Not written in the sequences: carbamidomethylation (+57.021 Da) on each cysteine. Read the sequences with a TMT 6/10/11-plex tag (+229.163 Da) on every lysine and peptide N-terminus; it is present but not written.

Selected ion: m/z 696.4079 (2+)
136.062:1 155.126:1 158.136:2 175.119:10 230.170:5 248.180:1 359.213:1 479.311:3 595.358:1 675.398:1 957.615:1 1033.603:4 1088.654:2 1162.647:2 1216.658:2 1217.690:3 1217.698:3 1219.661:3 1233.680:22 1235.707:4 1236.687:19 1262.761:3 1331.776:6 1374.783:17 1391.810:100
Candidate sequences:
1) EKLQMER (0.90)
Chemical formula: C54[13C]8H108N14[15N]2O17S
Error: +0.3 ppm
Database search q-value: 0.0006
Protein: Guanylate-binding protein 6 (GBP6, Q6ZN66)
Neutral mass: 1390.801 Da
Fragment ions: 175.12 y1; 1033.60 y6; 359.21 b1; 957.62 b4; 479.31 b4(2+); 1088.65 b5; 1217.70 b6; 1391.81 prec; 230.17 tag ion

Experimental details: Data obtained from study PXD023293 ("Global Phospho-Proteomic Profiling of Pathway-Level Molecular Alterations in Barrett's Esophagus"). This one is from Homo sapiens. Experimental condition: material: esophageal biopsy; multiplexed: Barrett's esophagus, paired adjacent normal and non-Barrett's control biopsies. Proteolysis: trypsin. Source instrument: Q Exactive HF-X. The software merged each recognised isotope cluster into one peak at charge 1.